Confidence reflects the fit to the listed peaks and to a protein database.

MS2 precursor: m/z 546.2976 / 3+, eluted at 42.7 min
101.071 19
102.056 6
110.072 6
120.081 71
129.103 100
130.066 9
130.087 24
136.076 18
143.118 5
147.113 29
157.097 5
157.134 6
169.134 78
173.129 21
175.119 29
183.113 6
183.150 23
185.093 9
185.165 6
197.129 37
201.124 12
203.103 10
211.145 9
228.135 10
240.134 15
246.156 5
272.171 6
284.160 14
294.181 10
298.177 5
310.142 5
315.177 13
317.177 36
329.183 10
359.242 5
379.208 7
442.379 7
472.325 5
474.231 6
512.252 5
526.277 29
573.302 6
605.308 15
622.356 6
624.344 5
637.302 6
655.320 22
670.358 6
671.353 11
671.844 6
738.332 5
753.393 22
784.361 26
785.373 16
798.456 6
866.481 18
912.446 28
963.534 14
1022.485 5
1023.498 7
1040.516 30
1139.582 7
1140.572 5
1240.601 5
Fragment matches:
ion	m/z
y1 +R	175.12
y3 +GF	379.21
y4 +F	526.28
y5 +E	655.32
y6 +E	784.36
y8 +QK	1040.52
y9 +V	1139.58
b2 +VP	197.13
y5-H2O	637.30
y8-NH3	1023.50
y8-NH3++	512.25
a2	169.13
int(PVT)	298.18
int(TVQ)	329.18
Imm-Q	101.07
Imm-E	102.06
Imm-F	120.08
Possible sequences:
  VPVTTVQKEEFGFR 99%
Chemical formula: C75H117N19O22 | Mass error: +5.4 ppm | Bond coverage: 8 of 13 | Observed mass: 1635.871 Da | Order not fixed by the main ion series: V1-P2, V3-T5, Q7-K8, G12-F13
Likely co-fragmented peptide: KPIMSQLFK (2+), giving y1 147.11, y2 294.18, y5 622.36, y6 753.39, b7 798.46, y7 866.48, y8 963.53

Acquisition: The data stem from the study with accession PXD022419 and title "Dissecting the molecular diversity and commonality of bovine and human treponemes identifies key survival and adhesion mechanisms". Experimental condition: material: cell pellet. Digestion: trypsin. The instrument was Q Exactive.